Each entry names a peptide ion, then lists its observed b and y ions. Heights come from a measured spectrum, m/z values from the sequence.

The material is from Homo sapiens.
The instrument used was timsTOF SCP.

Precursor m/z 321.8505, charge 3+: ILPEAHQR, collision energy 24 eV
220.62	586	y3^2+
303.18	608	y2
440.24	791	y3
511.27	977	y4
640.32	999	y5
737.37	291	y6

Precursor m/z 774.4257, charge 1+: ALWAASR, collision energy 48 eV
333.19	579	y3
371.21	541	b3
404.23	999	y4
442.24	389	b4
513.28	389	b5
590.30	663	y5
600.31	488	b6

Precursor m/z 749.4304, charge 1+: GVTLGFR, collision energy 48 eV
258.14	999	b3
322.19	484	y2
379.21	626	y3
428.25	363	b5
492.29	575	y4
575.32	656	b6
593.34	666	y5